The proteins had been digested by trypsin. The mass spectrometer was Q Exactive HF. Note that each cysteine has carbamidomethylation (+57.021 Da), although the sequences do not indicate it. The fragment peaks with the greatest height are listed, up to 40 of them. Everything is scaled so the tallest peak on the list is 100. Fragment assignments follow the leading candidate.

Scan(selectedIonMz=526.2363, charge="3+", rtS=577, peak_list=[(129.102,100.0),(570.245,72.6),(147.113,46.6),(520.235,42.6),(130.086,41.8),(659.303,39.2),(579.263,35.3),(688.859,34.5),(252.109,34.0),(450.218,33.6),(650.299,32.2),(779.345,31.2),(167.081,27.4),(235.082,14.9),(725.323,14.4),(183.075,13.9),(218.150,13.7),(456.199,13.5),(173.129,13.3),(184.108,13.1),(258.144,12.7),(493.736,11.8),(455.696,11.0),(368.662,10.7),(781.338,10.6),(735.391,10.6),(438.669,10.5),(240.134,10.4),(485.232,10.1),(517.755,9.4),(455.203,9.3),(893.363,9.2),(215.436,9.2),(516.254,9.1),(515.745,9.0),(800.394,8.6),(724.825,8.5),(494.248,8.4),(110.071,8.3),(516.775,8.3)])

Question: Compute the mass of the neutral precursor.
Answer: The m/z less the proton mass (1.00728), all multiplied by 3, is 1575.687 Da.

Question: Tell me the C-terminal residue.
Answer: Lysine, symbol K.

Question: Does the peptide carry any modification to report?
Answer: The answer is no.

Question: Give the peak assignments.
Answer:
  147.113 y1
  450.218 y4
  579.263 y5
  650.299 y6
  779.345 y7
  659.303 y12++
  724.825 y13++
  129.102 y1-H2O
  130.086 y1-NH3
  258.144 y2-H2O
  456.199 b4-NH3
  570.245 b5-NH3
  781.338 b7-NH3
  455.203 b8-H2O++
  455.696 b8-NH3++
  520.235 prec-H2O+++
  725.323 y13++ M+1

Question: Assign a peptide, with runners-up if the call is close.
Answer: QMGRNPNEAESSEK
How sure: high

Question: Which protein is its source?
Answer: SGTA homodimerisation domain-containing protein (A0A7M7R4I9), residues 284 to 297.

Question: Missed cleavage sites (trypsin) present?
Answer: 1 in total, after R4.